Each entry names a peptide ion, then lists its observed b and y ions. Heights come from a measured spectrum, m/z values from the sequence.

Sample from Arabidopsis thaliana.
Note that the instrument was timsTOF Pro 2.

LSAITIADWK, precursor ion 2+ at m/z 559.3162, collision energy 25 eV
333.192(49.3) y2,
448.219(90.0) y3,
486.292(96.7) b5,
519.256(100.0) y4,
632.340(80.7) y5,
670.413(68.7) b7,
733.388(72.0) y6,
846.472(54.0) y7,
917.509(89.4) y8,
1004.541(73.3) y9

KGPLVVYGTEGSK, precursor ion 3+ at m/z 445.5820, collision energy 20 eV
420.209(96.8) y4,
495.329(65.3) b5,
521.257(54.1) y5,
578.278(72.6) y6,
594.397(74.2) b6,
741.341(100.0) y7,
840.410(91.1) y8

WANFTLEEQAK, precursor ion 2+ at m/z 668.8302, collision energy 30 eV
346.208(27.3) y3,
604.294(41.0) y5,
717.378(63.2) y6,
818.425(100.0) y7,
965.494(48.7) y8,
1079.537(88.9) y9

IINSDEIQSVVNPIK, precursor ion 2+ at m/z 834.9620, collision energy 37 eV
260.197(52.9) y2,
341.218(41.9) b3,
357.250(42.4) y3,
428.250(78.5) b4,
471.293(96.9) y4,
543.277(32.5) b5,
570.361(67.5) y5,
672.320(36.1) b6,
756.461(53.9) y7,
785.404(100.0) b7,
884.520(15.2) y8,
997.604(27.2) y9,
1099.563(44.5) b10,
1126.647(31.9) y10,
1241.674(28.8) y11,
1328.706(9.9) y12,
1442.749(20.9) y13